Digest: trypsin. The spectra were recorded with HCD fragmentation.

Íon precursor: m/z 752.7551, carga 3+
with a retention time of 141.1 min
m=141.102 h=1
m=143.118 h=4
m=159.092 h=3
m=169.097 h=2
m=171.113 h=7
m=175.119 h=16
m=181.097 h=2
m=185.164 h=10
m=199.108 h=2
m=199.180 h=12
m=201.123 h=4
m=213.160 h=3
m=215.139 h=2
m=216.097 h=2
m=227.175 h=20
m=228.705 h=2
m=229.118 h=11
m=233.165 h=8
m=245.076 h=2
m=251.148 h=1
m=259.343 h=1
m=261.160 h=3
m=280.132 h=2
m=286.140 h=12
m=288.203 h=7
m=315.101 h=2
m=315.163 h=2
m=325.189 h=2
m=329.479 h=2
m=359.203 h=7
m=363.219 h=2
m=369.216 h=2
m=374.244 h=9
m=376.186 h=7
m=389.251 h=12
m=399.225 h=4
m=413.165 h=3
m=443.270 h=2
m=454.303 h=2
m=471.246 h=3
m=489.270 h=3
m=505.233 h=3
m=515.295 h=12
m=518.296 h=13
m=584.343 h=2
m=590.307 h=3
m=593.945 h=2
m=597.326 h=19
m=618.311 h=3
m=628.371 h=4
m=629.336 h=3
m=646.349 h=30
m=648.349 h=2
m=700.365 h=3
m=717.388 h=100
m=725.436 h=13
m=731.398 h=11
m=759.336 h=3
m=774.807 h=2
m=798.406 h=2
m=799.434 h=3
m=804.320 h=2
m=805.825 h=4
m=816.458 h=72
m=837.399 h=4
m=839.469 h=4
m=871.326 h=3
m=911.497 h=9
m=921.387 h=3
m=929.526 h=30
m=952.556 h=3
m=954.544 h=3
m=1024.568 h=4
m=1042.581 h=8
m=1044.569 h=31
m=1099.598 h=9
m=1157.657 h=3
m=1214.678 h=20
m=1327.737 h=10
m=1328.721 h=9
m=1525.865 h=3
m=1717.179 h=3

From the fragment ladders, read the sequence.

For precursor m/z 752.7551 and charge 3+: neutral mass 2255.243 Da.

y series, reading in from the C-terminus, initial value water plus a proton (19.018):
y1 175.119: +156.101 = R
y2 288.203: +113.084 = L/I
y3 389.251: +101.048 = T
y4 518.296: +129.045 = E
y5 646.349: +128.053 = Q
y6 717.388: +71.039 = A
y7 816.458: +99.070 = V
y9 1044.569: +228.111 = a gap (could be D + L/I, or E + V, or M + P, in either order)
y10 1157.657: +113.088 = L/I
y11 1214.678: +57.021 = G
y? 1525.865: +311.187 = an unassigned stretch
The gap from the last y ion to the whole peptide (MH+) is 730.39, which corresponds to an unassigned stretch

For the b series, read from the N-terminus and start from a proton (1.007):
b2 227.175: +226.168 = a gap consistent with L/I + L/I
b3 374.244: +147.069 = F
b? 731.398: +357.154 = an unassigned stretch
b? 1042.581: +311.183 = an unassigned stretch
b? 1099.598: +57.017 = G

Partial sequence: {226.168}F{357.154}{311.183}GL{228.111}VAQETLR. Any L could be I.

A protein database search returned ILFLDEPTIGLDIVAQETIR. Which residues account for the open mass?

226.168: IL, 226.168 by calculation
357.154: LDE, 357.154 by calculation
311.183: PTI, 311.185 by calculation
228.111: DI, 228.111 by calculation
Peptide mass: 2255.241 Da (calculated).

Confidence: confident, 99%
Peak assignments:
143.118  int. IG-28
171.113  int. IG
175.119  y1
181.097  int. PT-18
185.164  int. IV-28
199.108  int. PT
199.180  a2
201.123  int. LD-28
213.160  int. IV
215.139  int. TI
227.175  b2
229.118  int. LD
233.165  int. LF-28
245.076  int. DE
261.160  int. LF
286.140  int. GLD
288.203  y2
315.163  y5-17^2
359.203  y6^2
369.216  int. PTIG
374.244  b3
376.186  int. FLD
389.251  y3
399.225  int. IGLD
489.270  int. LFLD
505.233  int. FLDE
518.296  y4
584.343  b5-18
597.326  int. PTIGLD
646.349  y5
700.365  y6-17
717.388  y6
731.398  b6
799.434  y7-17
816.458  y7
911.497  b8-18
1024.568  b9-18
1042.581  b9
1044.569  y9
1099.598  b10
1157.657  y10
1214.678  y11
1525.865  y14